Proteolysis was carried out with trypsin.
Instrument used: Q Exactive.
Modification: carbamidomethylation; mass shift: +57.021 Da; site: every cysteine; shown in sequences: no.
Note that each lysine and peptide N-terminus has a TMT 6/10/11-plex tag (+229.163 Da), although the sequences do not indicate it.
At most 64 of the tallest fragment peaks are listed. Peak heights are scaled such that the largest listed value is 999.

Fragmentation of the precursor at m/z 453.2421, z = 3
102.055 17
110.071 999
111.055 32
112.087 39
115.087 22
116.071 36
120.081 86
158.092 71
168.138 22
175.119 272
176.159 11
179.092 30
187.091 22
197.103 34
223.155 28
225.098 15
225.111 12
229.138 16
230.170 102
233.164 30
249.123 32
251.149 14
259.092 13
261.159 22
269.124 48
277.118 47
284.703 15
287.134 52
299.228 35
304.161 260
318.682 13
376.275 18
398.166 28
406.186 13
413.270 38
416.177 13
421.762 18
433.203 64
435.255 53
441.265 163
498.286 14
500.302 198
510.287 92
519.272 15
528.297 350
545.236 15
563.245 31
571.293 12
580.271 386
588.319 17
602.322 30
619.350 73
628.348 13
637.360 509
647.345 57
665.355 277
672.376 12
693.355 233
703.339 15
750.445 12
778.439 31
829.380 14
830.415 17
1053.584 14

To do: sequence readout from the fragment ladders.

The precursor ion (m/z 453.2421, charge 3+) has a neutral mass of 1356.704 Da.

y fragments, read from the C-terminus, starting with one water and one proton (19.018):
y1 175.119: +156.101 = R
y2 304.161: +129.042 = E
y3 433.203: +129.042 = E
y4 580.271: +147.068 = F
y5 693.355: +113.084 = L/I
y6 830.415: +137.060 = H
Delta mass, final y ion to intact peptide (MH+): 527.30 = a stretch that the mass alone does not identify

We read the b series from the N-terminus, starting from a proton (1.007):
b2 441.265: +440.258 = a mass that would fit N + P, after taking off the terminal +229.16
b3 528.297: +87.032 = S
b4 665.355: +137.058 = H
b5 778.439: +113.084 = L/I

The steps fix <gap 440.258>SHLFEER, where a mass stands for residues that they leave open. Leu and Ile weigh the same, so both are written L.

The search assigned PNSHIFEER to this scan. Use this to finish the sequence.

440.258 = [TMT6plex]-PN (calculated 440.259)
Peptide mass: 1356.699 Da (calculated).

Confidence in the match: very strong, 99%
Ion assignments:
mz,ion
102.06,imm(E)
110.07,imm(H)
112.09,imm(R-NH3)
120.08,imm(F)
158.09,y1-NH3
175.12,y1
197.10,internal SH-CO
223.16,internal HI-CO
225.10,internal SH
230.17,intact tag
233.16,internal IF-CO
249.12,internal FE-CO
251.15,internal HI
259.09,internal EE
261.16,internal IF
277.12,internal FE
287.13,y2-NH3
299.23,a1
304.16,y2
413.27,a2
416.18,y3-NH3
433.20,y3
441.27,b2
500.30,a3
510.29,b3-H2O
528.30,b3
563.25,y4-NH3
580.27,y4
637.36,a4
647.35,b4-H2O
665.36,b4
693.36,y5
750.45,a5
778.44,b5
830.42,y6